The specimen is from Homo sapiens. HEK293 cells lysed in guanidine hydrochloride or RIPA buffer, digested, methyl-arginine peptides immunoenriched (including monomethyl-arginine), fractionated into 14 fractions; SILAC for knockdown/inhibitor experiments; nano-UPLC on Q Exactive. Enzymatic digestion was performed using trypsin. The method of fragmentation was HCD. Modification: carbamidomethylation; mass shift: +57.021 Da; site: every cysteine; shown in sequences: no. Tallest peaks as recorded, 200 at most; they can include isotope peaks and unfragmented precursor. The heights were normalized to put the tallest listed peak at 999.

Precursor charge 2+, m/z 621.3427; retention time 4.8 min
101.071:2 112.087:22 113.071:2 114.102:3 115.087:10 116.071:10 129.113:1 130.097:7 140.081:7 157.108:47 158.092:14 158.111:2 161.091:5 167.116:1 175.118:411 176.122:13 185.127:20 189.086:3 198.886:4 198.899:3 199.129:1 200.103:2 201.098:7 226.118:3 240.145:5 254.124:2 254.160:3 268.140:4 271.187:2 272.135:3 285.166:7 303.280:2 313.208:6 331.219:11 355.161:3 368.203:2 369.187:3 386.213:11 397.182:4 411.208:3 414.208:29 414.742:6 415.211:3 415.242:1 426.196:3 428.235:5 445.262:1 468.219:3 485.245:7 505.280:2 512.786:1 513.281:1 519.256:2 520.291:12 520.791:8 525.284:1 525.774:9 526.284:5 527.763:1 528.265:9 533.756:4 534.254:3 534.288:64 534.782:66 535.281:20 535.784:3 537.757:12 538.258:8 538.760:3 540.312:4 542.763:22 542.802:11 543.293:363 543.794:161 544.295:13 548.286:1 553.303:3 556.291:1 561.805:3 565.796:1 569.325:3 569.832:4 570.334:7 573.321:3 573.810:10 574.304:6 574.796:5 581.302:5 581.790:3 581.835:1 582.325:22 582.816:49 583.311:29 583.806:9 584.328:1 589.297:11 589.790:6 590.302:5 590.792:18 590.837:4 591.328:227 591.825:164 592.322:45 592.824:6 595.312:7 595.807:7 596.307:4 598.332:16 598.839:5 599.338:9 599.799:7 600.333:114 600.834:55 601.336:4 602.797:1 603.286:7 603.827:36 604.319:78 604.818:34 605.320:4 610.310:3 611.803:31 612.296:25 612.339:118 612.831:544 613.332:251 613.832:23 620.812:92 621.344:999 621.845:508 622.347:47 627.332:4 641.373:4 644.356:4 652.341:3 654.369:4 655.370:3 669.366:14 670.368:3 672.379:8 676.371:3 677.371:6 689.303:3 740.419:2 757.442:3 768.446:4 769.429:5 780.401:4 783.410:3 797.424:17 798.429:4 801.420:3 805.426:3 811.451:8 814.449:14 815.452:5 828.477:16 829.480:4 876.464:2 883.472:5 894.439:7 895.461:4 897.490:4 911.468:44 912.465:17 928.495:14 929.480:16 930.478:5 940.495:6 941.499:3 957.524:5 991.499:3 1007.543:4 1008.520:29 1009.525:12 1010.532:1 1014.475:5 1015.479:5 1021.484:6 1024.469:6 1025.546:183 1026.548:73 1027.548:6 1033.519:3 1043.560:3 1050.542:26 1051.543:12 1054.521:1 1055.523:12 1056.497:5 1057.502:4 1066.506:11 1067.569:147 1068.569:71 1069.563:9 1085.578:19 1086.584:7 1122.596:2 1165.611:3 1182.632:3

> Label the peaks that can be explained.
ion	m/z
imm(Q)	101.07
imm(R-17)	112.09
a(1)	129.11
y(1)-18	157.11
y(1)-17	158.09
y(1)-18 M+1	158.11
y(1)	175.12
y(1) M+1	176.12
internal AI	185.13
internal AQ	200.10
b(2)-17	268.14
b(2)	285.17
y(2)-18	313.21
y(2)	331.22
a(3)	386.21
b(3)-17	397.18
b(3)	414.21
y(7)^2	414.74
b(3) M+1	415.21
y(7)^2 M+1	415.24
y(3)-17	428.24
y(3)	445.26
b(4)-17	468.22
b(4)	485.25
b(9)-18^2	525.28
b(9)-17^2	525.77
b(9)^2	534.29
y(9)-17^2	534.78
y(9)-17^2 M+1	535.28
y(9)-17^2 M+2	535.78
y(9)^2	543.29
y(9)^2 M+1	543.79
y(9)^2 M+2	544.30
y(4)-17	556.29
a(5)	570.33
y(4)	573.32
b(5)-17	581.30
b(5)	598.33
b(5) M+1	599.34
prec-18^2	612.34
prec-17^2	612.83
prec-17^2 M+1	613.33
prec-17^2 M+2	613.83
prec^2	621.34
prec^2 M+1	621.85
prec^2 M+2	622.35
y(5)-17	627.33
a(6)	641.37
y(5)	644.36
b(6)-17	652.34
b(6)	669.37
b(6) M+1	670.37
y(6)-17	740.42
y(6)	757.44
a(7)	769.43
b(7)-17	780.40
b(7)	797.42
b(7) M+1	798.43
y(7)-17	811.45
y(7)	828.48
y(7) M+1	829.48
a(8)	883.47
b(8)-17	894.44
b(8)	911.47
b(8) M+1	912.47
y(8)-17	940.50
y(8)-17 M+1	941.50
y(8)	957.52
b(9)-17	1050.54
b(9)-17 M+1	1051.54
b(9)	1067.57
b(9) M+1	1068.57
b(9) M+2	1069.56
y(9)	1085.58
y(9) M+1	1086.58

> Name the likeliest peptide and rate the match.
RQEAIAQNRR - confident

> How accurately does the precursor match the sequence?
Expected m/z 621.3447; deviation -3.2 ppm.

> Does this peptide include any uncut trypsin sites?
The enzyme failed to cut after R1 and R9, giving a count of 2.

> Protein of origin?
Pre-mRNA-processing-splicing factor 8 (PRPF8, Q6P2Q9), residues 1393 to 1402.

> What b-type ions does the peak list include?
b2, b3, b4, b5, b6, b7, b8 and b9.